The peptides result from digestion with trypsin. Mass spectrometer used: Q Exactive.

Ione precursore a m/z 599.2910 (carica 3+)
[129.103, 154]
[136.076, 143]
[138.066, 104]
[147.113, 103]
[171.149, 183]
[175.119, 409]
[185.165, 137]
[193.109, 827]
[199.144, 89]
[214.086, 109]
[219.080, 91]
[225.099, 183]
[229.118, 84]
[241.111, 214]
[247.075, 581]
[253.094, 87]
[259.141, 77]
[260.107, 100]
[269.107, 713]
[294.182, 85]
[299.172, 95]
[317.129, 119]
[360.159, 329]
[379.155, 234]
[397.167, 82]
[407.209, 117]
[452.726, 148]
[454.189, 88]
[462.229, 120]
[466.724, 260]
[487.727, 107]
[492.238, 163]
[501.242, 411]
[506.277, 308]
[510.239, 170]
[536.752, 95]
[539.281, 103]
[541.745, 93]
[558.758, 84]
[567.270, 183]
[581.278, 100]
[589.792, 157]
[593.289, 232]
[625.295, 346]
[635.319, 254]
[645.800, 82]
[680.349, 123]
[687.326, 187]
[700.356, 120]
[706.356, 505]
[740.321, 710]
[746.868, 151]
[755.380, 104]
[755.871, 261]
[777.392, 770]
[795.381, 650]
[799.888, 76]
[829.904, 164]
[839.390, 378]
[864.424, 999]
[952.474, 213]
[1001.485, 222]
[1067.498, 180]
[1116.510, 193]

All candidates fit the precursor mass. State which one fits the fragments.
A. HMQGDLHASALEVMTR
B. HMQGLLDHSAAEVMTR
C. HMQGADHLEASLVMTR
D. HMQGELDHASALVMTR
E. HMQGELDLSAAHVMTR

The answer is B, HMQGLLDHSAAEVMTR. Matches among the b and y ions: 11 for A, 23 for B, 9 for C, 9 for D and 10 for E.

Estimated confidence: near certain
Labelled peaks: y8 = 864.424, y7 = 777.392, b2 = 269.107, b7 = 795.381, y6 = 706.356, y9^2 = 501.242, y1 = 175.119, y4 = 506.277, y14-17^2 = 755.871, b8^2 = 466.724, y5 = 635.319, b3-18 = 379.155, p-18^3 = 593.289, y9 = 1001.485, a2 = 241.111, y10 = 1116.510, internal HS = 225.099, b5 = 567.270, b9^2 = 510.239, y15^2 = 829.904, y9-18^2 = 492.238, b6 = 680.349, y13^2 = 700.356, internal MQG = 317.129, y3 = 407.209, y14-18^2 = 755.380, internal MQ = 260.107, b11^2 = 581.278, internal QGL = 299.172, b10-18^2 = 536.752, b4 = 454.189, internal DH = 253.094, y10^2 = 558.758, internal LD = 229.118, b12^2 = 645.800, b3 = 397.167, y2-17 = 259.141
Apparently also in the isolation window: MDLVDYSAER (2+), giving b2 = 247.075, b3 = 360.159, y4 = 462.229, y5 = 625.295, y6 = 740.321, y7 = 839.390, y8 = 952.474, y9 = 1067.498